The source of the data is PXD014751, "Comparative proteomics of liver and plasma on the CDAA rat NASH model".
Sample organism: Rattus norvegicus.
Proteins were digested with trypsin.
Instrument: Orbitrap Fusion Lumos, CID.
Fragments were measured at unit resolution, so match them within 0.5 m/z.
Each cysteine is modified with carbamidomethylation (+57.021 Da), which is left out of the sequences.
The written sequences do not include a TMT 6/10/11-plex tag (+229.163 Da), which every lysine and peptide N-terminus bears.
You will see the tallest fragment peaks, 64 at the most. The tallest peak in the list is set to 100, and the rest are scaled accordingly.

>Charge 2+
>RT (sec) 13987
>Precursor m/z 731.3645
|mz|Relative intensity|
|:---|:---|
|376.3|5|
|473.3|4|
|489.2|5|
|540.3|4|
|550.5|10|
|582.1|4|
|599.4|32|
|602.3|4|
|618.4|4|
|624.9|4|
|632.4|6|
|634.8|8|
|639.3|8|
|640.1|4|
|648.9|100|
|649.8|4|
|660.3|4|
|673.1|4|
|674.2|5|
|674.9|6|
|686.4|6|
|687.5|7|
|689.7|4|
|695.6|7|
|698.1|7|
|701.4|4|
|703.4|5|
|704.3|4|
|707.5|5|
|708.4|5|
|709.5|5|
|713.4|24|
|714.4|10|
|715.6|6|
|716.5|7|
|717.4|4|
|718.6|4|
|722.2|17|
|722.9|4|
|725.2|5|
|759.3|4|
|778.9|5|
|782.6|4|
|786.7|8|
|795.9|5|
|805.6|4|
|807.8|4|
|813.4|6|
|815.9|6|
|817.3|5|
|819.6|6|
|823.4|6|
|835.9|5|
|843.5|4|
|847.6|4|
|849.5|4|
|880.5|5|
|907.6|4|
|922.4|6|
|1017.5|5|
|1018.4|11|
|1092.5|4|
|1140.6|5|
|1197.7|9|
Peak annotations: y6 (639.3), y9 +GPE (922.4), b2 +FY (540.3), b5 +GPE (823.4), b6 +G (880.5), b8 +PY (1140.6), b9 +G (1197.7), p-H2O++ (722.2), y6 iso1 (640.1)
Shortlist:
1. FYGPEGPYGVF (85%)
Mods: only the fixed ones
Formula: C70[13C]4H97N12[15N]O18
Calculated monoisotopic mass: 1460.7179 Da
Matched intensity: 13%
Measured neutral mass: 1460.714 Da
Residues the ladder does not order: F1-Y2, G3-E5, P7-Y8, V10-F11